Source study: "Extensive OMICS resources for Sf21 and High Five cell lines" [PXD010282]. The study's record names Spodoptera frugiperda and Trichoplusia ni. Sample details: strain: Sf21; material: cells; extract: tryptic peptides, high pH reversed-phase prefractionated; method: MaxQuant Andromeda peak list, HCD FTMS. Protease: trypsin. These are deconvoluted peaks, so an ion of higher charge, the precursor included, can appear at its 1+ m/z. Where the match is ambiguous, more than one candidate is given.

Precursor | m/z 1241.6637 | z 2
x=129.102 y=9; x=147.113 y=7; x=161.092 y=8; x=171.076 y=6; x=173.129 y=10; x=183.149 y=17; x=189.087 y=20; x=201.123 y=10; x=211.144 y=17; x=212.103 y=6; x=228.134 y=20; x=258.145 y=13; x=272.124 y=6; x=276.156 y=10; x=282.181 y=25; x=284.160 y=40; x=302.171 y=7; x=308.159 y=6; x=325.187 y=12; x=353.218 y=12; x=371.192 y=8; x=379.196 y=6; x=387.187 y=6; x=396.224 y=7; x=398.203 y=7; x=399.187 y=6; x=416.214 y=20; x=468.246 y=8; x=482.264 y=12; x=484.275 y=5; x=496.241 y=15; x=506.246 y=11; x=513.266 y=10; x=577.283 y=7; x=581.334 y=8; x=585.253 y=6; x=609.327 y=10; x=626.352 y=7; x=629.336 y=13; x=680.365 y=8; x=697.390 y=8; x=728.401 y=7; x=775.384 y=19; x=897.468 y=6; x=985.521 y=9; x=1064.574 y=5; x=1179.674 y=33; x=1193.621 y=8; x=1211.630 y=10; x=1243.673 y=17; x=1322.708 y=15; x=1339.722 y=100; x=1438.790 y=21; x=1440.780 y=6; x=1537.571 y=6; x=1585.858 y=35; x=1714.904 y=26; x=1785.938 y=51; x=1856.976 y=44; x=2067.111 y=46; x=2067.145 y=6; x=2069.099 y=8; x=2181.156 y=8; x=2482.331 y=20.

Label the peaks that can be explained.
* 147.113 = y1
* 276.156 = y2
* 506.246 = y4
* 577.283 = y5
* 775.384 = y7
* 985.521 = y9
* 1339.722 = y12
* 1438.790 = y13
* 1585.858 = y14
* 1714.904 = y15
* 1785.938 = y16
* 1856.976 = y17
* 2067.111 = y19
* 2181.156 = y20
* 189.087 = b2
* 302.171 = b3
* 416.214 = b4
* 513.266 = b5
* 626.352 = b6
* 697.390 = b7
* 897.468 = b9
* 129.102 = y1-H2O
* 258.145 = y2-H2O
* 387.187 = y3-H2O
* 171.076 = b2-H2O
* 284.160 = b3-H2O
* 398.203 = b4-H2O
* 399.187 = b4-NH3
* 496.241 = b5-NH3
* 609.327 = b6-NH3
* 680.365 = b7-NH3
* 161.092 = a2
* 2482.331 = precursor
* 183.149 = internal PL-CO
* 211.144 = internal PL
* 212.103 = internal NP
* 228.134 = internal LN
* 272.124 = internal AAE
* 282.181 = internal PLA
* 325.187 = internal LNP
* 353.218 = internal PLAA
* 371.192 = internal PTAT
* 396.224 = internal NPLA
* 482.264 = internal PLAAE
* 581.334 = internal PLPTAT

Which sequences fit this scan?
STLNPLAAEFVPTRPLPTATEEK
Match probability: 99%

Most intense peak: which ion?
The signal at m/z 1339.722 corresponds to y12, namely the last 12 residues (PTRPLPTATEEK), charge 1+.

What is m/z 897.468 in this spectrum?
m/z: 897.468 | Ion: b9 | Description: the first 9 residues (STLNPLAAE), charge 1+

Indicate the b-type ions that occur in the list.
b2, b3, b4, b5, b6, b7 and b9.